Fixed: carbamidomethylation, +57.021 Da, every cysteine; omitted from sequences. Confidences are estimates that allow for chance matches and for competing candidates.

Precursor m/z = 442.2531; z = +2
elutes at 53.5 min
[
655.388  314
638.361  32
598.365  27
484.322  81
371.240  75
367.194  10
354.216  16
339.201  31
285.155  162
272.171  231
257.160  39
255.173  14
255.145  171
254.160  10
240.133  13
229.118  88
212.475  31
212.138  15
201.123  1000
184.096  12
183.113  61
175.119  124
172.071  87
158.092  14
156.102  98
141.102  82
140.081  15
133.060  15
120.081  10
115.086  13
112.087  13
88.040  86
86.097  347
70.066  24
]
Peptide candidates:
* DIGNLVPR (prob. 0.99)
Mods: none | Molecular formula: C38H66N12O12 | Theoretical neutral mass: 882.4923 Da | Precursor mass error: -0.8 ppm | Matched intensity: 86% | Cleavages seen: 6 of 7 | Observed mass: 882.492 Da
Annotated peaks:
| m/z | ion |
|---|---|
| 175.119 | y(1) |
| 272.171 | y(2) |
| 371.240 | y(3) |
| 484.322 | y(4) |
| 598.365 | y(5) |
| 655.388 | y(6) |
| 229.118 | b(2) |
| 158.092 | y(1)-17 |
| 254.160 | y(2)-18 |
| 255.145 | y(2)-17 |
| 354.216 | y(3)-17 |
| 638.361 | y(6)-17 |
| 88.040 | a(1) |
| 201.123 | a(2) |
| 172.071 | int. GN |
| 285.155 | int. IGN |
| 70.066 | imm P |
| 86.097 | imm L/I |
| 112.087 | imm R-17 |

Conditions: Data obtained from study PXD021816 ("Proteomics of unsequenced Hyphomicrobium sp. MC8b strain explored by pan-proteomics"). Origin (species): Hyphomicrobium sp. MC8b. The sample: strain: MC8b; material: cells; medium: mineral minimal medium; time: exponential phase; genome: PRJEB40967. Cleavage enzyme: trypsin. Mass spectrometer: Q Exactive HF.